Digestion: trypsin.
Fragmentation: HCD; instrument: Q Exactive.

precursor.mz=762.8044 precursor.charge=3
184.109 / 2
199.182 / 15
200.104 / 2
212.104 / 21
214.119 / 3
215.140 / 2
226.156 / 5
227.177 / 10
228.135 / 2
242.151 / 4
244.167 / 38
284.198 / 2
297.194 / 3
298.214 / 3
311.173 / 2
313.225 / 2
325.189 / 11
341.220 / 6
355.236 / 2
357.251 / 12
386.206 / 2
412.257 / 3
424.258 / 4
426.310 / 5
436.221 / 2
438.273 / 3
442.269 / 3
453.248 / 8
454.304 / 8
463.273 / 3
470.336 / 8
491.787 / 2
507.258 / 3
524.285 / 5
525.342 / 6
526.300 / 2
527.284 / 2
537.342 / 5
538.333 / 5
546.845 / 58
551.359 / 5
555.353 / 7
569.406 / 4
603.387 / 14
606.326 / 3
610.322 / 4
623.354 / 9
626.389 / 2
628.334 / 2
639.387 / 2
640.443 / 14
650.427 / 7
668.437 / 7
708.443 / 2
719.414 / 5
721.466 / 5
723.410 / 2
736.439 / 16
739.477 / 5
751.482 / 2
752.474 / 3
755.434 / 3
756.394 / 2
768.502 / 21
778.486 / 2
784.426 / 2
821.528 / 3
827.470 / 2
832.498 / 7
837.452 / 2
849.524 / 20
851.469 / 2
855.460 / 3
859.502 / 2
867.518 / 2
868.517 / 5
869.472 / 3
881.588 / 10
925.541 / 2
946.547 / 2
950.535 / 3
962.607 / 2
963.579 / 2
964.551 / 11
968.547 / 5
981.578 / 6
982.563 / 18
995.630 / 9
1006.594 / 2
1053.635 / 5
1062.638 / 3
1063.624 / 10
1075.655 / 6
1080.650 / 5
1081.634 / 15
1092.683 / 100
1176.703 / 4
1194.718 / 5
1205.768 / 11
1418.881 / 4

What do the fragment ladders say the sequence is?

The precursor is at m/z 762.8044, its charge is 3+, and its neutral mass is 2285.391 Da.

From the C-terminus, the y series, with water plus one proton (19.018) as its origin:
y2 244.167: +225.149 = a gap that may be K + P (this step gives no order)
y3 357.251: +113.084 = L/I
y4 470.336: +113.085 = L/I
y5 569.406: +99.070 = V
y6 640.443: +71.037 = A
y7 768.502: +128.059 = Q
y8 881.588: +113.086 = L/I
y9 995.630: +114.042 = N
y10 1092.683: +97.053 = P
y11 1205.768: +113.085 = L/I
y(n) 1418.881: +213.113 = a gap that may be G + R, or N + V (this step gives no order)
Remainder from the last y ion to MH+: 867.52 = a stretch that the mass alone does not identify

b ions: N-terminus first, starting mass one proton (1.007):
b2 227.177: +226.170 = a gap consistent with L/I + L/I
b3 284.198: +57.021 = G
b4 341.220: +57.022 = G
b5 454.304: +113.084 = L/I
b6 555.353: +101.049 = T
b7 668.437: +113.084 = L/I
b8 739.477: +71.040 = A
b9 868.517: +129.040 = a gap consistent with E
b10 925.541: +57.024 = G
b11 982.563: +57.022 = G
b12 1081.634: +99.071 = V
b13 1194.718: +113.084 = L/I

These singly charged ions give only part of the sequence: [226.170 Da]GGLTLA[129.040 Da]GGVLPNLQAVLL[225.149 Da]. Mass does not tell L from I, so L stands for either.

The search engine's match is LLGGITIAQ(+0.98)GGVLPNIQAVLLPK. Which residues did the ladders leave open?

LL accounts for the 226.170 gap (calc. 226.168).
Q(+0.98) accounts for the 129.040 gap (calc. 129.043).
PK accounts for the 225.149 gap (calc. 225.148).
Peptide mass: 2285.372 Da (calculated).

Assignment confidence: 99%
Assignments: 1092.683 -> y10; 546.845 -> y10^2; 244.167 -> y2; 212.104 -> int. PN; 768.502 -> y7; 982.563 -> b11; 199.182 -> a2; 1081.634 -> b12; 640.443 -> y6; 603.387 -> y11^2; 357.251 -> y3; 1205.768 -> y11; 325.189 -> int. LPN; 964.551 -> b11-H2O; 227.177 -> b2; 881.588 -> y8; 1063.624 -> b12-H2O; 623.354 -> int. PNIQAV; 995.630 -> y9; 453.248 -> int. PNIQ; 454.304 -> b5; 470.336 -> y4; 650.427 -> b7-H2O; 668.437 -> b7; 555.353 -> b6; 341.220 -> b4; 1075.655 -> y10-NH3; 537.342 -> b6-H2O; 524.285 -> int. PNIQA; 426.310 -> a5; 538.333 -> y10-NH3^2; 1053.635 -> a12; 226.156 -> y2-H2O; 1194.718 -> b13; 868.517 -> b9; 739.477 -> b8; 721.466 -> b8-H2O; 569.406 -> y5; 1418.881 -> y14; 1176.703 -> b13-H2O; 424.258 -> int. VLPN; 242.151 -> int. IQ; 438.273 -> int. LPNI; 214.119 -> int. GGV; 412.257 -> int. IQAV; 751.482 -> y7-NH3; 313.225 -> a4; 228.135 -> int. NI; 284.198 -> b3; 184.109 -> int. PN-CO; 925.541 -> b10; 215.140 -> int. IT; 200.104 -> int. QA